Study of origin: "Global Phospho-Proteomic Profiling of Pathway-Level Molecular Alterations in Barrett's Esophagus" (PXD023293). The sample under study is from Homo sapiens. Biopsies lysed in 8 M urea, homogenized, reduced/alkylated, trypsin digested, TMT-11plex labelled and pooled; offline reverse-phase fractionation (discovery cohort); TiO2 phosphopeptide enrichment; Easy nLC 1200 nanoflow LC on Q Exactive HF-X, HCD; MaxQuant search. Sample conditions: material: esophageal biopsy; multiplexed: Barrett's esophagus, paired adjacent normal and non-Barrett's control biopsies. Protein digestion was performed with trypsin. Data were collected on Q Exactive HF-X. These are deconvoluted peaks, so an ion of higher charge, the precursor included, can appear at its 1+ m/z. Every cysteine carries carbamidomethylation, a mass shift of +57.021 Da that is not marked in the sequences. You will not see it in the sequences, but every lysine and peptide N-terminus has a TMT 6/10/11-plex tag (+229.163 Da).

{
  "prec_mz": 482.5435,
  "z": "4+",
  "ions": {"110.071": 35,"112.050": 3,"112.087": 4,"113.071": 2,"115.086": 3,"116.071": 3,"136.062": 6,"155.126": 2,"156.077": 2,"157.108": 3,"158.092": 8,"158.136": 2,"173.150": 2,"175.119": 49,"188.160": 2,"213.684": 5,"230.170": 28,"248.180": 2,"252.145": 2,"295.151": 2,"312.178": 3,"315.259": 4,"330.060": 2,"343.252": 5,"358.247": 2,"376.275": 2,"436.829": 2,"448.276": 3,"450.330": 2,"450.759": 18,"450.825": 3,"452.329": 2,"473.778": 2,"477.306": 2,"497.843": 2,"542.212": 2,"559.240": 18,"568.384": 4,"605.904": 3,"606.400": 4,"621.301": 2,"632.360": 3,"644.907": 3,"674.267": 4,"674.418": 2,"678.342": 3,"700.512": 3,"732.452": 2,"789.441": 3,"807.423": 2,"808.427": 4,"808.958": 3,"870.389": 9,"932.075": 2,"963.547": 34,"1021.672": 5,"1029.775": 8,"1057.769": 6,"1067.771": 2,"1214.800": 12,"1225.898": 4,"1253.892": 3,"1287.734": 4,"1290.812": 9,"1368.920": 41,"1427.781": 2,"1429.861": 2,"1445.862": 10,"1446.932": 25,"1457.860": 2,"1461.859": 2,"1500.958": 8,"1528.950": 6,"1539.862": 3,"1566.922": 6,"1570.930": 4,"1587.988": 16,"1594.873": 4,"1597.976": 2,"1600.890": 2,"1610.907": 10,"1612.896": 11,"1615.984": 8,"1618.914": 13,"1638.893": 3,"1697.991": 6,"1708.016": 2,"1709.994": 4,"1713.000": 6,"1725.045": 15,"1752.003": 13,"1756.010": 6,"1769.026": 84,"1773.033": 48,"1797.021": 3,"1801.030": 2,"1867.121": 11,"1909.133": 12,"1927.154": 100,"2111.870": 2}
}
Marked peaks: y1 +R at 175.119 | y2 +H at 312.178 | y4 +CS at 559.240 | y5 +D at 674.267 | y7 +PV at 870.389 | b1 +I at 343.252 | b2 +K at 700.512 | b3 +K at 1057.769 | b5 +PV at 1253.892 | b6 +D at 1368.920 | b7 +C at 1528.950 | b8 +S at 1615.984 | y1-H2O at 157.108 | y1-NH3 at 158.092 | y2-NH3 at 295.151 | y4-NH3 at 542.212 | b8-H2O at 1597.976 | a1 at 315.259 | a3 at 1029.775 | a5 at 1225.898 | a7 at 1500.958 | a8 at 1587.988 | prec at 1927.154 | immonium H at 110.071 | immonium R-NH3 at 112.087 | cleaved tag at 230.170
Proposed sequence: IKKPVDCSHR (99%)
Modifications: only the fixed ones
Elemental formula: C76[13C]12H150N21[15N]3O21S
Precursor error: +0.4 ppm
Backbone bonds with an ion: 8 of 9
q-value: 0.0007
Taxon: Homo sapiens
Order taken from the database: P4-V5